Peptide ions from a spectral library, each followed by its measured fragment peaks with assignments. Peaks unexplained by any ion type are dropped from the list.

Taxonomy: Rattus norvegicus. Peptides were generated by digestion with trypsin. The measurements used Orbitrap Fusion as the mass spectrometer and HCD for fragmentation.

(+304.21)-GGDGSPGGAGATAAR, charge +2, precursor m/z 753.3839
175.12; 438 = y1,
212.10; 71 = PGG internal,
300.17; 67 = y3-NH3,
305.21; 234 = cleaved tag,
340.16; 89 = PGGAG internal,
362.24; 97 = b1,
472.25; 107 = y5-NH3,
529.27; 69 = y6-NH3,
534.28; 322 = b3,
546.30; 68 = y6,
650.34; 88 = a5,
660.33; 104 = b5-H2O,
678.34; 383 = b5,
731.37; 83 = y9,
811.40; 80 = y10-NH3,
828.43; 208 = y10,
889.43; 104 = b8,
960.47; 75 = b9,
972.48; 999 = y12,
1144.54; 81 = y14
Est. probability: 99%

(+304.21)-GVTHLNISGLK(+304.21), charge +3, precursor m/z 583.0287
200.14; 69 = LN-CO internal,
201.12; 27 = VT internal,
228.13; 92 = LN internal,
251.15; 27 = HL internal,
305.21; 156 = cleaved tag,
341.20; 188 = b4-H2O 2+,
350.21; 999 = b4 2+,
362.24; 62 = b1,
365.19; 35 = HLN internal,
406.75; 258 = b5 2+,
433.31; 45 = a2,
451.32; 526 = y1,
461.30; 227 = b2,
463.77; 512 = b6 2+,
520.31; 36 = b7 2+,
534.36; 38 = a3,
544.34; 184 = b3-H2O,
562.35; 691 = b3,
564.40; 74 = y2,
621.43; 213 = y3,
671.42; 67 = a4,
699.41; 212 = b4,
708.46; 435 = y4,
812.50; 38 = b5,
821.54; 72 = y5,
935.58; 91 = y6
Est. probability: 99%

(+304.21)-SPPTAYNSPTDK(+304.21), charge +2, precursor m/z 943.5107
270.15; 33 = PTA internal,
278.15; 30 = PPT-H2O internal,
296.16; 72 = PPT internal,
305.21; 270 = cleaved tag,
364.25; 249 = a1,
367.20; 105 = PPTA internal,
392.25; 999 = b1,
451.32; 525 = y1,
530.26; 95 = PPTAY internal,
566.35; 115 = y2,
644.30; 135 = PPTAYN internal,
667.39; 36 = y3,
687.40; 77 = b4,
739.38; 47 = y11-NH3 2+,
747.89; 557 = y11 2+,
758.44; 84 = b5,
764.45; 532 = y4,
851.48; 221 = y5,
921.50; 63 = b6,
948.50; 29 = y6-NH3,
965.52; 169 = y6,
1035.54; 67 = b7,
1122.58; 72 = b8,
1128.58; 106 = y7,
1199.62; 51 = y8,
1397.72; 47 = y10,
1494.77; 233 = y11
Est. probability: 99%

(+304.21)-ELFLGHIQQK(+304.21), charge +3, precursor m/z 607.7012
120.08; 403 = imm(F),
167.09; 266 = GH-CO internal,
195.09; 129 = GH internal,
223.15; 118 = HI-CO internal,
251.15; 120 = HI internal,
305.21; 374 = cleaved tag,
308.17; 85 = LGH internal,
406.26; 67 = a1,
434.26; 346 = b1,
451.32; 991 = y1,
479.29; 125 = y5 2+,
501.29; 403 = b6 2+,
519.35; 58 = a2,
547.34; 359 = b2,
557.83; 63 = b7 2+,
562.35; 148 = y2-NH3,
579.38; 268 = y2,
666.41; 131 = a3,
689.43; 114 = y3-H2O,
690.41; 229 = y3-NH3,
694.41; 569 = b3,
707.44; 349 = y3,
807.49; 382 = b4,
820.52; 159 = y4,
864.51; 999 = b5,
973.58; 72 = a6,
1001.57; 65 = b6,
1014.60; 71 = y6
Est. probability: 99%

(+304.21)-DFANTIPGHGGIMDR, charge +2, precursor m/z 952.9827
175.12; 464 = y1,
292.14; 74 = PGH internal,
305.21; 165 = cleaved tag,
349.16; 63 = PGHG internal,
392.25; 153 = a1,
406.18; 117 = PGHGG internal,
420.24; 524 = b1,
421.19; 56 = y3,
519.27; 138 = PGHGGI internal,
539.31; 92 = a2,
567.31; 184 = b2,
591.29; 59 = y5,
610.35; 63 = a3,
638.35; 199 = b3,
648.31; 162 = y6,
752.39; 258 = b4,
785.37; 95 = y7,
825.44; 72 = a5,
835.43; 173 = b5-H2O,
842.39; 64 = y8,
853.44; 296 = b5,
921.44; 89 = y9-H2O,
922.42; 139 = y9-NH3,
938.53; 73 = a6,
939.45; 999 = y9,
943.98; 114 = prec-H2O 2+,
948.51; 144 = b6-H2O,
966.52; 212 = b6,
1052.53; 112 = y10,
1153.58; 72 = y11,
1250.60; 70 = y12-NH3,
1267.62; 116 = y12,
1338.66; 96 = y13,
1485.72; 300 = y14
Est. probability: 99%

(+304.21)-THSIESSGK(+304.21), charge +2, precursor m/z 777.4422
225.10; 127 = HS internal,
305.21; 454 = cleaved tag,
378.27; 203 = a1,
406.26; 999 = b1,
451.32; 298 = y1,
467.22; 61 = HSIE internal,
508.34; 497 = y2,
515.33; 241 = a2,
525.31; 166 = b2-H2O,
543.32; 651 = b2,
574.81; 83 = y8 2+,
595.37; 390 = y3,
602.36; 230 = a3,
612.34; 242 = b3-H2O,
630.35; 869 = b3,
664.40; 76 = y4-H2O,
682.40; 916 = y4,
715.44; 285 = a4,
725.43; 213 = b4-H2O,
743.44; 455 = b4,
768.44; 266 = prec-H2O 2+,
793.44; 129 = y5-H2O,
811.45; 608 = y5,
844.48; 82 = a5,
872.48; 698 = b5,
924.53; 340 = y6,
941.50; 148 = b6-H2O,
959.51; 194 = b6,
993.55; 73 = y7-H2O,
1011.56; 702 = y7,
1018.55; 68 = a7,
1028.53; 102 = b7-H2O,
1046.54; 101 = b7,
1085.56; 84 = b8-H2O,
1103.56; 106 = b8,
1130.61; 79 = y8-H2O,
1148.62; 501 = y8
Est. probability: 99%